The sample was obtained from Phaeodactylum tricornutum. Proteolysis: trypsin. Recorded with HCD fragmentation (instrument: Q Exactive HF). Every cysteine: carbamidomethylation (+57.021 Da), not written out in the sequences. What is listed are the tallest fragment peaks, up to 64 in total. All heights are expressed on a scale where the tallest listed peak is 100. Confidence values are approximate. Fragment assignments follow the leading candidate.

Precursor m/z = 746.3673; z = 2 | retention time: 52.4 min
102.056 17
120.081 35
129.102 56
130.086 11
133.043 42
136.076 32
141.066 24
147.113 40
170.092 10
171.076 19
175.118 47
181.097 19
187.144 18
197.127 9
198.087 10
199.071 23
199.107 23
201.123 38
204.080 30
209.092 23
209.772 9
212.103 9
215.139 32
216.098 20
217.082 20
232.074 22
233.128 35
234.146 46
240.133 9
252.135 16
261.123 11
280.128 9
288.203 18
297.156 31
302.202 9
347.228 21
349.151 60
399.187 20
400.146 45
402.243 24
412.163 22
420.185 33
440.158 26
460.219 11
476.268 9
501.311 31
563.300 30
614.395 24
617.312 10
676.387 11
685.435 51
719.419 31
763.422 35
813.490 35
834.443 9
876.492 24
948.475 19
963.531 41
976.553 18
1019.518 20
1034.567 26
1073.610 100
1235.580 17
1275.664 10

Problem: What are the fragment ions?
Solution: 147.11 is y(1); 234.15 is y(2); 347.23 is y(3); 476.27 is y(4); 563.30 is y(5); 676.39 is y(6); 763.42 is y(7); 876.49 is y(8); 963.53 is y(9); 1034.57 is y(10); 129.10 is y(1)-18; 130.09 is y(1)-17; 209.09 is b(2)-18; 280.13 is b(3)-18; 440.16 is b(4)-18; 102.06 is a(1); 199.11 is a(2); 133.04 is imm C(cam)

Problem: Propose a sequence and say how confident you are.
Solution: EPACASLSLSEISK [90%]
Likely also present: QSSDPYQAIVLNR [z=2] - 175.12 is y(1); 216.10 is b(2); 402.24 is y(3); 501.31 is y(4); 614.40 is y(5); 685.44 is y(6); 813.49 is y(7); 976.55 is y(8); 1073.61 is y(9); 1275.66 is y(11)